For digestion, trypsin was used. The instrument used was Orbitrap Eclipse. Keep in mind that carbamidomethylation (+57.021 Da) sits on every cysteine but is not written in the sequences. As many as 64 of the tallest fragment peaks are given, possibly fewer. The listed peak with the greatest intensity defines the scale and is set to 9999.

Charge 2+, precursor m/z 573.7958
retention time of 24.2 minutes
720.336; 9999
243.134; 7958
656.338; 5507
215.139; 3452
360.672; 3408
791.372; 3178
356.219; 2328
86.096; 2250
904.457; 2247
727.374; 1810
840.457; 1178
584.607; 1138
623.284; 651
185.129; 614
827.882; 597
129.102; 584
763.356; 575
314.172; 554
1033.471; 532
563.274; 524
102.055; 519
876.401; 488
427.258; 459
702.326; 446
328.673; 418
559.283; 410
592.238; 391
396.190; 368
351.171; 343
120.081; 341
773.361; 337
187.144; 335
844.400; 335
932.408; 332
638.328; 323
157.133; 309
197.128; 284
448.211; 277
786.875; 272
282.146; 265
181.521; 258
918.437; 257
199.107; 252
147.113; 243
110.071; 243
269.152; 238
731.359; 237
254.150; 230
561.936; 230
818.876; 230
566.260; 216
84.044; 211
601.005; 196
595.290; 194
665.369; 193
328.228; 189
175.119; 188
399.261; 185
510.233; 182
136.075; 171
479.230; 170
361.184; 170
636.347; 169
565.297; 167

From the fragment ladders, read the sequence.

The precursor sits at m/z 573.7958 with charge 2+, so the neutral mass is 1145.577 Da.

Reading the y ions from the C-terminus, with water plus a proton (19.018) as the start:
y1 147.113: +128.095 = K
y3 351.171: +204.058 = possibly G + M(+15.99)
y4 479.230: +128.059 = Q
y5 566.260: +87.030 = S
y6 623.284: +57.024 = G
y7 720.336: +97.052 = P
y8 791.372: +71.036 = A
y9 904.457: +113.085 = L/I
What is left from the last y ion to MH+: 242.13 = possibly E + L/I, or K + N

b ions: N-terminus first, starting mass one proton (1.007):
b2 243.134: +242.127 = possibly E + L/I, or K + N
b3 356.219: +113.085 = L/I
b4 427.258: +71.039 = A

Result: {242.127}LAPGSQ{204.058}K, incomplete where a mass is shown. L = Leu or Ile.

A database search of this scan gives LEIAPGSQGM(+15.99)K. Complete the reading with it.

242.127: LE, 242.127 by calculation
204.058: GM(+15.99), 204.057 by calculation
The peptide's calculated mass is 1145.575 Da.

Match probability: 0.99
Peak annotations:
mz,ion
147.113,y1
351.171,y3
479.230,y4
566.260,y5
623.284,y6
720.336,y7
360.672,y7++
791.372,y8
396.190,y8++
904.457,y9
243.134,b2
356.219,b3
427.258,b4
129.102,y1-H2O
559.283,y6-CH4SO
656.338,y7-CH4SO
702.326,y7-H2O
328.673,y7-CH4SO++
727.374,y8-CH4SO
773.361,y8-H2O
840.457,y9-CH4SO
215.139,a2
328.228,a3
399.261,a4
157.133,internal IA-CO
185.129,internal IA
314.172,internal EIA
84.044,Imm-E-H2O
86.096,Imm-L/I
102.055,Imm-E